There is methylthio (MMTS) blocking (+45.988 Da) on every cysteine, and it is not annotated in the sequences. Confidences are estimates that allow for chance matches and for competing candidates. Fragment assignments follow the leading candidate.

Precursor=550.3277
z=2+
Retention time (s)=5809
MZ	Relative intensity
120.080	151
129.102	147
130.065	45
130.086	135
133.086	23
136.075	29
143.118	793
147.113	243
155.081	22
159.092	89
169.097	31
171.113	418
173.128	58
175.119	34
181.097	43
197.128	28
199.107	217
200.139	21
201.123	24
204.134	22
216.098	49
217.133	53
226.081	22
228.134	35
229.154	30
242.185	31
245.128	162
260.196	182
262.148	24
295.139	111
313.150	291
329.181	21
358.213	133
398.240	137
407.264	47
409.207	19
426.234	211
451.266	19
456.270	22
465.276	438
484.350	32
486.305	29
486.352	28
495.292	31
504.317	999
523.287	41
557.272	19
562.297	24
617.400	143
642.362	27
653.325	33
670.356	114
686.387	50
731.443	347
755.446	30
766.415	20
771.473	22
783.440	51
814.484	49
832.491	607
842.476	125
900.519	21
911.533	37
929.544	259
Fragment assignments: 147.113 = y1 +K, 260.196 = y2 +L, 407.264 = y3 +F, 504.317 = y4 +P, 617.400 = y5 +I, 731.443 = y6 +N, 832.491 = y7 +T, 929.544 = y8 +P, 465.276 = y8++, 171.113 = b2 +GL, 129.102 = y1-H2O, 130.086 = y1-NH3, 242.185 = y2-H2O, 486.305 = y4-H2O, 814.484 = y7-H2O, 911.533 = y8-H2O, 456.270 = y8-H2O++, 143.118 = a2, 181.097 = internal PT-H2O, 199.107 = internal PT, 200.139 = internal NI-CO, 216.098 = internal TN, 217.133 = internal PF-CO, 228.134 = internal NI, 245.128 = internal PF, 295.139 = internal PTN-H2O, 313.150 = internal PTN, 329.181 = internal TNI, 358.213 = internal IPF, 426.234 = internal LPTN, 523.287 = internal PTNIP, 670.356 = internal PTNIPF, 120.080 = immonium F
Call: GLPTNIPFLK (confident, 99%)
Chemical formula: C53H86N12O13
Calculated mass: 1098.6437 Da
Backbone bonds with an ion: 8 of 9
Protein match: Methylcrotonoyl-CoA carboxylase subunit alpha, mitochondrial (AXG93_3437s1140, A0A176W0T2)
Taxon: Marchantia polymorpha
Precursor neutral mass: 1098.641 Da
Peptide ends: one end was not made by the enzyme

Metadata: The sample was sourced from Marchantia polymorpha. Enzymatic digestion was performed using trypsin. Spectra from Orbitrap Exploris 480, fragmentation method HCD.